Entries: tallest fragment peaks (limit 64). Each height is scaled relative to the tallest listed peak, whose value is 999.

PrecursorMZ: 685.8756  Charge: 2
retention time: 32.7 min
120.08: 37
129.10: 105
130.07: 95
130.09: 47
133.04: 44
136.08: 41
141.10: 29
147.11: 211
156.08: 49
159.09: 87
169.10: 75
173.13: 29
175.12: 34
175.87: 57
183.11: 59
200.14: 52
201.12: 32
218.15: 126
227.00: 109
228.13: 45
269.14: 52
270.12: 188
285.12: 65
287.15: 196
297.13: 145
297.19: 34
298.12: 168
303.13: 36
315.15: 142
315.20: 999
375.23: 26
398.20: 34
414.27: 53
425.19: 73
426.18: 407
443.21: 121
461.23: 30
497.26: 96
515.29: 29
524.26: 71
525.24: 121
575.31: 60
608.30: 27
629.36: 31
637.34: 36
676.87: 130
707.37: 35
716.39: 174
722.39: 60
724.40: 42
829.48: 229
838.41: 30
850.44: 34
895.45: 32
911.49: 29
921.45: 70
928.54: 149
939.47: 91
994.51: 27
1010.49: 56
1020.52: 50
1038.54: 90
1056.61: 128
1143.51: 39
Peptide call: QWQVLSNTVPAK 0.99
Chemical formula: C62H99N17O18
Theoretical neutral mass: 1369.7354 Da
Mass error: +0.9 ppm
Explained intensity: 72%
Backbone bonds with an ion: 9 of 11
From protein: Kappa-casein (CSN3, P02668)
Protein's organism: Bos taurus
Termini: one end was not made by the enzyme
Order not shown by the fragments: Q1-W2, N7-T8
Labelled peaks:
315.20: y3
426.18: b3-NH3
829.48: y8
147.11: y1
287.15: a2
716.39: y7
298.12: b2-NH3
928.54: y9
315.15: b2
676.87: parent-H2O 2+
1056.61: y10
218.15: y2
443.21: b3
525.24: b4-NH3
129.10: y1-H2O
939.47: b8-H2O
1038.54: b9-H2O
159.09: imm. W
169.10: PA internal
425.19: b3-H2O
524.26: b4-H2O
285.12: SNT-H2O internal
414.27: y4
200.14: y2-H2O
130.09: y1-NH3
228.13: QV internal
637.34: b5-H2O
303.13: SNT internal
297.19: y3-H2O
201.12: y2-NH3
629.36: y6
838.41: b7-H2O
141.10: PA-CO internal

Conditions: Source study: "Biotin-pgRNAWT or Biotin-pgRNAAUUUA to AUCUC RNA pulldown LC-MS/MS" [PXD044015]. The sample is from Homo sapiens. Sample details: material: cell lysate; extract: RNA pulldown eluate (biotinylated pgRNA bait). Enzymatic digestion was performed using trypsin. Peptides were fragmented with HCD and the spectra were recorded on Orbitrap Exploris 480.